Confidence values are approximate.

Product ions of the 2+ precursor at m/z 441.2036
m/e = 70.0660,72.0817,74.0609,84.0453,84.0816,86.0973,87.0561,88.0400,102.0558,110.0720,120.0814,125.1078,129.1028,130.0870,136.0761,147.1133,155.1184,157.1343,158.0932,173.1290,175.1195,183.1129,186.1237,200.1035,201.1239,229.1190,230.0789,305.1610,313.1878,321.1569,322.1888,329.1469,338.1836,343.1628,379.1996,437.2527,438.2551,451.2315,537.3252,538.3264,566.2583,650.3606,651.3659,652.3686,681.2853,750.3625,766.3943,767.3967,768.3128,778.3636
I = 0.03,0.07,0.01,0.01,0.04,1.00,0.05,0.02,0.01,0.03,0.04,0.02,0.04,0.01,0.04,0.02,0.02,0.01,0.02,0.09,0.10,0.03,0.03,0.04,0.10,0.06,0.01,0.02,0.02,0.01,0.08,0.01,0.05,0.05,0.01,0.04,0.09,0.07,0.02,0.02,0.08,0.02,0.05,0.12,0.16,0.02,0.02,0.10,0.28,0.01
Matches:
- LSDDEFR (secure, 99%)
Chemical formula: C37H56N10O15 | Calculated mass: 880.3927 Da | Backbone bonds with an ion: 6 of 6 | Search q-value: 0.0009 | Measured neutral mass: 880.393 Da
Explained peaks: 175.1195: y1, 322.1888: y2, 451.2315: y3, 566.2583: y4, 681.2853: y5, 768.3128: y6, 201.1239: b2, 158.0932: y1-NH3, 305.1610: y2-NH3, 183.1129: b2-H2O, 173.1290: a2, 84.0453: imm(E-H2O), 86.0973: imm(L/I), 88.0400: imm(D), 102.0558: imm(E), 120.0814: imm(F)

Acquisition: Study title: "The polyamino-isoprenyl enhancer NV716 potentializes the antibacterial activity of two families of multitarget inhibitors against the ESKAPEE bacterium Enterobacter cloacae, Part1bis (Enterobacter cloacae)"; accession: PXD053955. Species of origin: Enterobacter cloacae. Sample details: strain: ATCC 23355; material: cell lysate; extract: streptavidin enrichment of click-labelled proteins. The digestion used trypsin. Recorded on Q Exactive Plus. Peaks come from MaxQuant's processed lists, in which most multiply charged fragments are given as 1+.